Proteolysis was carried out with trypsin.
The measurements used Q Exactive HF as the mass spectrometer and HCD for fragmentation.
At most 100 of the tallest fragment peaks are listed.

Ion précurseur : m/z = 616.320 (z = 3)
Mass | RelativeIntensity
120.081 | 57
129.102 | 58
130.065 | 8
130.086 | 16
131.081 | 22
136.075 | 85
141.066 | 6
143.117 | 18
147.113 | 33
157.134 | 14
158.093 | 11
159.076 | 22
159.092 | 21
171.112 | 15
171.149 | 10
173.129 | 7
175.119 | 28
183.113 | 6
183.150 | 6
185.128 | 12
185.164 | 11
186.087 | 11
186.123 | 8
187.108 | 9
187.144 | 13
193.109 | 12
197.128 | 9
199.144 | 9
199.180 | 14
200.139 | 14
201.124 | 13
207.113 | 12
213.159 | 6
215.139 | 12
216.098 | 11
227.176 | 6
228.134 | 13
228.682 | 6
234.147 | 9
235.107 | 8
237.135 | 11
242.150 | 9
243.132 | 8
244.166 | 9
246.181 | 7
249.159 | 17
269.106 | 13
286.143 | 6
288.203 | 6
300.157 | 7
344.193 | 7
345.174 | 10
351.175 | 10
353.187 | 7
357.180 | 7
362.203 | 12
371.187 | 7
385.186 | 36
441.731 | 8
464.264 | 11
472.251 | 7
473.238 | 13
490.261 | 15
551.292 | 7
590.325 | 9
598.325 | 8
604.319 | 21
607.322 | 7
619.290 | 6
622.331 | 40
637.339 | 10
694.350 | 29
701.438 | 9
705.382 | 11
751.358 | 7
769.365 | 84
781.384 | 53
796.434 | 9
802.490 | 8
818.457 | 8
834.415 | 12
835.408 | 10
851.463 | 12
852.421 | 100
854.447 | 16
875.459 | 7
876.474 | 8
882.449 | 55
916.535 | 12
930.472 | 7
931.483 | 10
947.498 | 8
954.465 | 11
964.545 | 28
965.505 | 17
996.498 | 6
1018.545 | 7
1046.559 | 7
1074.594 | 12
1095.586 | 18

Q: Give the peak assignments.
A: 147.113 (y(1) +K); 234.147 (y(2) +S); 362.203 (y(3) +Q); 490.261 (y(4) +Q); 694.350 (y(6) +GF); 781.384 (y(7) +S); 852.421 (y(8) +A); 965.505 (y(9) +I); 237.135 (b(2) +VH); 351.175 (b(3) +N); 464.264 (b(4) +L); 551.292 (b(5) +S); 622.331 (b(6) +A); 769.365 (b(7) +M[Oxidation]); 385.186 (b(7)(2+)); 882.449 (b(8) +L); 441.731 (b(8)(2+)); 129.102 (y(1)-18); 130.086 (y(1)-17); 344.193 (y(3)-18); 345.174 (y(3)-17); 472.251 (y(4)-18); 473.238 (y(4)-17); 834.415 (y(8)-18); 947.498 (y(9)-18); 604.319 (b(6)-18); 751.358 (b(7)-18); 131.081 (internal SA-28); 141.066 (internal SA-18); 157.134 (internal IA-28); 159.076 (internal SA); 173.129 (internal LS-28); 183.113 (internal LS-18); 185.128 (internal IA); 199.180 (internal LI-28); 200.139 (internal NL-28); 201.124 (internal LS); 216.098 (internal QS); 227.176 (internal LI); 228.134 (internal NL); 120.081 (immonium F)

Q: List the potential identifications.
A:
1. VHNLSAM[Oxidation]LIASGFQQSK 0.99